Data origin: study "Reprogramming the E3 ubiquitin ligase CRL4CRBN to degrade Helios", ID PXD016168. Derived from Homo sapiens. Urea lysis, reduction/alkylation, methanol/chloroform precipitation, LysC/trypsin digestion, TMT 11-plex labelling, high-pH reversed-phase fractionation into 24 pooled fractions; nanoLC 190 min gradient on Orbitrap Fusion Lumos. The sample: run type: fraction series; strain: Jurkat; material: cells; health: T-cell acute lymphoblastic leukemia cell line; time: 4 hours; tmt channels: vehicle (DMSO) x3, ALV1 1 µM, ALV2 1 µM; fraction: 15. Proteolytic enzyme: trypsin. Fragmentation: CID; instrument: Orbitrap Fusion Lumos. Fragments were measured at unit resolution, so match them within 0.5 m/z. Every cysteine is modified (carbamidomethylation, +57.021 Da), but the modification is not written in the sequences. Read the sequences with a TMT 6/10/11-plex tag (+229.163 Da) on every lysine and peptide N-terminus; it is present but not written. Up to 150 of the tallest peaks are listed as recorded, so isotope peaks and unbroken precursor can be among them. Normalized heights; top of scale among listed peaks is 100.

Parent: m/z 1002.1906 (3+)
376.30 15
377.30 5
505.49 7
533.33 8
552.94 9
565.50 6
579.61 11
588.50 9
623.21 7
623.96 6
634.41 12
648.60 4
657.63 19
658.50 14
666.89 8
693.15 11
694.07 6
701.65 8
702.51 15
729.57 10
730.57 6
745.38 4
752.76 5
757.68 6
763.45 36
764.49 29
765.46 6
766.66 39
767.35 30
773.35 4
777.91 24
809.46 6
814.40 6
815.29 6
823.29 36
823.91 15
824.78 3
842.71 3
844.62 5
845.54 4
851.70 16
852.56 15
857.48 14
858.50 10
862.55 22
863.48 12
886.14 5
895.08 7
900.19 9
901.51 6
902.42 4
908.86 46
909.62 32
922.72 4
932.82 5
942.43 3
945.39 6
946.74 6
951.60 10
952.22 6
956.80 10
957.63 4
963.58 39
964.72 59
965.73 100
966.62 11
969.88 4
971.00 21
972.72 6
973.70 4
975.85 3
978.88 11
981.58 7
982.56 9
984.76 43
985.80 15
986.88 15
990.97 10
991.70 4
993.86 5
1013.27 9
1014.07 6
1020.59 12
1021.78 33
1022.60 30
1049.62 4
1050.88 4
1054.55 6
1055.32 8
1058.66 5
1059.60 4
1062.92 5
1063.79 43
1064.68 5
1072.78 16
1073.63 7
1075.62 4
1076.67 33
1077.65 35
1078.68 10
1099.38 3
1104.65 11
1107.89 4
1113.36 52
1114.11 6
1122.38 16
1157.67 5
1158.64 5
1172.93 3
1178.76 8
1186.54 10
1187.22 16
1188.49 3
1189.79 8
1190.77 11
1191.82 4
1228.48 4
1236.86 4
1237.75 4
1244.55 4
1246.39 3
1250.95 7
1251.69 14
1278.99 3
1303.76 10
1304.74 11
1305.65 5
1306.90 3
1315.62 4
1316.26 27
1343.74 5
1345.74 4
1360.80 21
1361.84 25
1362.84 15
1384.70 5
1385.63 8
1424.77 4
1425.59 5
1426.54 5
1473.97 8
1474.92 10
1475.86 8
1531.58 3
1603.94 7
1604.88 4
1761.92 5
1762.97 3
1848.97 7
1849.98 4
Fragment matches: {"376.30": "y1 +K", "634.41": "y3 +EE", "763.45": "y4 +E", "862.55": "y5 +V", "963.58": "y6 +T", "1076.67": "y7 +L", "1189.79": "y8 +L", "1303.76": "y9 +N", "1360.80": "y10 +G", "1473.97": "y11 +L", "1236.86": "y20(2+)", "533.33": "b3 +SSE", "729.57": "b5 +PV", "857.48": "b6 +Q", "1020.59": "b7 +Y", "1157.67": "b8 +H", "579.61": "b8(2+)", "766.66": "b12(2+)", "823.29": "b13(2+) +L", "851.70": "b14(2+) +G", "908.86": "b15(2+) +N", "964.72": "b16(2+) +L", "1021.78": "b17(2+) +L", "1186.54": "b20(2+) +TVE", "1058.66": "y7-18", "1343.74": "y10-17", "1384.70": "b11-18", "377.30": "y1 iso1", "730.57": "b5 iso1", "858.50": "b6 iso1", "863.48": "y5 iso1"}
Assignment: SSEPVQYHSSAELGNLLTVEEEK - almost certain
Formula: C125[13C]8H212N30[15N]2O46; Calculated monoisotopic mass: 3003.5443 Da; Intensity explained: 31%; Bonds covered: 15 of 22; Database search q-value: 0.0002